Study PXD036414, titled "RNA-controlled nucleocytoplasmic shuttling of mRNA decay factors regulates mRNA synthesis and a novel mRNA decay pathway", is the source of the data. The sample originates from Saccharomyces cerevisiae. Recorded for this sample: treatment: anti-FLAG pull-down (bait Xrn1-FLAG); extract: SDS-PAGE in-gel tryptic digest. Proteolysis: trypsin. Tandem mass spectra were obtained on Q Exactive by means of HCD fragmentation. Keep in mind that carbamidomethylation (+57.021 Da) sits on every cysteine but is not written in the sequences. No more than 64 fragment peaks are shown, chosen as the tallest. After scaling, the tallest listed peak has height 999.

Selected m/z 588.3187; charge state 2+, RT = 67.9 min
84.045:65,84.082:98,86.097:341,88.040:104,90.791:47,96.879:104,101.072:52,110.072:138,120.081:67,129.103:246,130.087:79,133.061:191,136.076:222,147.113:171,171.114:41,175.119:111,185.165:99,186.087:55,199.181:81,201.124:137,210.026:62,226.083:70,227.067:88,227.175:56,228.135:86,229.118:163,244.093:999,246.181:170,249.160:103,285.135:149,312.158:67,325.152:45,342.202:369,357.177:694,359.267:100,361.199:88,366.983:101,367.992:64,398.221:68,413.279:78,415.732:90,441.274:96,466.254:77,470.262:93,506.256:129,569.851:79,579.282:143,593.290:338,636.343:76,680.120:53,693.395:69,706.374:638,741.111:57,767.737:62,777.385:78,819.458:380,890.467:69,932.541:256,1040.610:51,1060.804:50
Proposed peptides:
  DQLIISSSANK - 99%
Precursor mass error: +3.0 ppm
Share of listed intensity explained: 58%
Backbone bonds with an ion: 6 of 10
Protein match: Nucleoporin NUP188 (NUP188, P52593)
Taxon: Saccharomyces cerevisiae
Precursor neutral mass: 1174.623 Da
Residues the ladder does not order: D1-Q2, S7-N10
Labelled peaks: Q-NH3 immonium = 84.045 | K-NH3 immonium = 84.082 | L/I immonium = 86.097 | a(1) = 88.040 | Q immonium = 101.072 | y(1)-H2O = 129.103 | y(1)-NH3 = 130.087 | y(1) = 147.113 | int(AN) = 186.087 | int(LI-CO) = 199.181 | int(IS) = 201.124 | b(2)-H2O = 226.083 | b(2)-NH3 = 227.067 | int(LI) = 227.175 | b(2) = 244.093 | b(3) = 357.177 | b(4) = 470.262 | y(5) = 506.256 | y(6) = 593.290 | y(7) = 706.374 | y(8) = 819.458 | y(9) = 932.541